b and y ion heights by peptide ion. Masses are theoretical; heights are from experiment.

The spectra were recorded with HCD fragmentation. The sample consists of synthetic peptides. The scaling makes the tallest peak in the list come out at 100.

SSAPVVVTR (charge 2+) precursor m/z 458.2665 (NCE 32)
[
peak 175.071 I=9 = b2
peak 175.119 I=12 = y1
peak 246.108 I=2 = b3
peak 276.167 I=4 = y2
peak 335.716 I=59 = y6²⁺
peak 371.235 I=4 = y7²⁺
peak 375.235 I=17 = y3
peak 474.303 I=69 = y4
peak 573.372 I=39 = y5
peak 670.425 I=100 = y6
peak 741.462 I=17 = y7
peak 828.494 I=2 = y8
]

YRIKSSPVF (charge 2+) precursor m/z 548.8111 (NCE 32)
[
peak 166.086 I=52 = y1
peak 265.155 I=6 = y2
peak 320.172 I=13 = b2
peak 362.207 I=25 = y3
peak 368.211 I=11 = b6²⁺
peak 416.737 I=61 = b7²⁺
peak 433.256 I=10 = b3
peak 466.272 I=100 = b8²⁺
peak 561.351 I=29 = b4
peak 648.383 I=17 = b5
peak 735.415 I=82 = b6
peak 931.536 I=16 = b8
]

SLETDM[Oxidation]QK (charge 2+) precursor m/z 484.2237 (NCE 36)
[
peak 147.113 I=28 = y1
peak 201.123 I=100 = b2
peak 275.171 I=36 = y2
peak 330.166 I=7 = b3
peak 422.207 I=58 = y3
peak 537.234 I=39 = y4
peak 638.281 I=79 = y5
peak 767.324 I=85 = y6
]

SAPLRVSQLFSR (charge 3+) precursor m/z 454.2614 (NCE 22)
[
peak 159.076 I=11 = b2
peak 409.219 I=5 = y3
peak 496.785 I=2 = y8²⁺
peak 522.303 I=2 = y4
peak 553.327 I=5 = y9²⁺
peak 601.854 I=100 = y10²⁺
]